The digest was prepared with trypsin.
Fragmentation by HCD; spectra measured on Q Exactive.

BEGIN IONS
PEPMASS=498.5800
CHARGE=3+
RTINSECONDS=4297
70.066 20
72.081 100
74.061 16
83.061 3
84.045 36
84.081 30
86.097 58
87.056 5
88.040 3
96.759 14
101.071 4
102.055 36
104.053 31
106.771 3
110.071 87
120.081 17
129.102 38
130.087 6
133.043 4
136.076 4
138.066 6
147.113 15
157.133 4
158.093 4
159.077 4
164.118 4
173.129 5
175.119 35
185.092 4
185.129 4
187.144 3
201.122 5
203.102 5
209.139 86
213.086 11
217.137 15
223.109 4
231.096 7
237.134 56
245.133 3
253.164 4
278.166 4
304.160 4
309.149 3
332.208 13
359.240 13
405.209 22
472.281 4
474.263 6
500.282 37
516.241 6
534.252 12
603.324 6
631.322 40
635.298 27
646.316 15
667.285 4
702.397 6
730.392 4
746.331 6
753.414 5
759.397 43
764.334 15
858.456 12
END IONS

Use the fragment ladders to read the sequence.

The precursor m/z of 498.5800 at charge 3+ translates to a neutral mass of 1492.718 Da.

From the C-terminus, the y series, with water plus one proton (19.018) as its origin:
y1 175.119: +156.101 = R
y2 304.160: +129.041 = E
y3 405.209: +101.049 = T
y4 534.252: +129.043 = E
y5 635.298: +101.046 = T
y6 764.334: +129.036 = E
Spacing between the final y ion and MH+: 729.39 = an open gap

b ions, from the N-terminus, starting at a proton (1.007):
b ion 500.282: +499.275 = an open gap
b ion 631.322: +131.040 = M
b ion 730.392: +99.070 = V

Sequence with mass gaps: (499.275 Da)MVETETER.

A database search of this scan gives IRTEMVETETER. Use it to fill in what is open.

499.275 Da is IRTE, whose residues add up to 499.275.
The whole peptide comes to 1492.719 Da, against 1492.718 measured.

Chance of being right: 99%
Identified fragments: Imm-V 72.08; Imm-T 74.06; Imm-E-H2O 84.05; Imm-L/I 86.10; Imm-E 102.06; Imm-M 104.05; y1-NH3 158.09; y1 175.12; b2-NH3 253.16; y2 304.16; y5-H2O^2 309.15; y3 405.21; b4 500.28; y4-H2O 516.24; y4 534.25; a5 603.32; b5 631.32; y5 635.30; a6 702.40; b6 730.39; y6-H2O 746.33; y6 764.33